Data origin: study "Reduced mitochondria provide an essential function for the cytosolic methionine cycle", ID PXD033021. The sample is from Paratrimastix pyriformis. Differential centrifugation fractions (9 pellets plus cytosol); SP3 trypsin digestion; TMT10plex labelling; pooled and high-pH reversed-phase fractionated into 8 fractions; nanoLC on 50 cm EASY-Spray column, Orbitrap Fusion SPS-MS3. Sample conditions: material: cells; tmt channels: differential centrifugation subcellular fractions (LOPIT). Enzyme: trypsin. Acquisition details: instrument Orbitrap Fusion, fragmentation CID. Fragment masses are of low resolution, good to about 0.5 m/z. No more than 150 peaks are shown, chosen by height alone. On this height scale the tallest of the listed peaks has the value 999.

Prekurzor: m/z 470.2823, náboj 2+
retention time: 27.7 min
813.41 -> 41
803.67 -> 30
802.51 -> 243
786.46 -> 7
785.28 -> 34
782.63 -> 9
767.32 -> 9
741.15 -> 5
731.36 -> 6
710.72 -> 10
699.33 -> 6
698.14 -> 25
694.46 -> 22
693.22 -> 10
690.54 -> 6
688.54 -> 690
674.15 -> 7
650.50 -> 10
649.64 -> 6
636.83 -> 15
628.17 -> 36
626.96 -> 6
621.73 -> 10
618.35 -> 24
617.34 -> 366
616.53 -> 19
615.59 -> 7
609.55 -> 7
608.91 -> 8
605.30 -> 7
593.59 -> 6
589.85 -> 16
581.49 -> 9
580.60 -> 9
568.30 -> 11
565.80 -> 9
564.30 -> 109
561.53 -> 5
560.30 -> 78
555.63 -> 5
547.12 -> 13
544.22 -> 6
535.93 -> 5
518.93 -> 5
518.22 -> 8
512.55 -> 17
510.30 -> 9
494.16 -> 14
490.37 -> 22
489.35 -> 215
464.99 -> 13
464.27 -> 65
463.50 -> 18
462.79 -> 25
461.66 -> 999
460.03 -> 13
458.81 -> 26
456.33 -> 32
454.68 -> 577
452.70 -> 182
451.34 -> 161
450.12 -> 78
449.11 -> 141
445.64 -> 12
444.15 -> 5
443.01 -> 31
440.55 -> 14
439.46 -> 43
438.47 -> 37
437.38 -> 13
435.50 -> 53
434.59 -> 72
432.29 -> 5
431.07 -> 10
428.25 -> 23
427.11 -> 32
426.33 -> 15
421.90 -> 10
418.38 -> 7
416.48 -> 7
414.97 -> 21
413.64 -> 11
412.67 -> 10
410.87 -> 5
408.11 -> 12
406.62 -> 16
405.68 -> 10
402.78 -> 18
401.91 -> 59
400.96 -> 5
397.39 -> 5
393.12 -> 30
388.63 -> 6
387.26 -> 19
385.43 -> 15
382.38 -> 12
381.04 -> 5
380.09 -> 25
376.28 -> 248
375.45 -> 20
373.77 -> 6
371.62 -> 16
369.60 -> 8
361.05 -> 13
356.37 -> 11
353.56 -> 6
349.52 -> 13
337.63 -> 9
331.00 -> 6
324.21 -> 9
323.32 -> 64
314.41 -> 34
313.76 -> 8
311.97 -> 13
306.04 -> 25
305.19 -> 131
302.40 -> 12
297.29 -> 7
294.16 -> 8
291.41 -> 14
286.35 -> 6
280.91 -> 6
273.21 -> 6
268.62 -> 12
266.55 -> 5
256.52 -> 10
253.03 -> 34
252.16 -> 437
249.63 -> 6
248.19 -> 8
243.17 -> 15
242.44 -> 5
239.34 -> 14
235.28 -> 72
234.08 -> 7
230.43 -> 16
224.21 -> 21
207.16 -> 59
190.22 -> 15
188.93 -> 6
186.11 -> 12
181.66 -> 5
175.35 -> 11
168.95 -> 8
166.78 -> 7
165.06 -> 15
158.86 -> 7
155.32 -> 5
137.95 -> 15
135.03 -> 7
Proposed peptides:
1. HNAGALK(tmt), probability 99%
PTMs: a TMT 6/10/11-plex tag on K7
Calculated monoisotopic mass: 938.5501 Da
Mass error: -0.0 ppm
Intensity explained: 58%
Bonds covered: 6 of 6
From protein: Multisubstrate pseudouridine synthase 7 (PAPYR_1242, A0ABQ8USG0)
Position in protein: 672-678
Residues the ladder does not order: none
Fragment annotation:
376.28 y1
489.35 y2
560.30 y3
617.34 y4
688.54 y5
802.51 y6
252.16 b2
323.32 b3
380.09 b4
451.34 b5
564.30 b6
235.28 b2-NH3
305.19 b3-H2O
224.21 a2
461.66 p-H2O++
381.04 b4 iso1
490.37 y2 iso1
618.35 y4 iso1
803.67 y6 iso1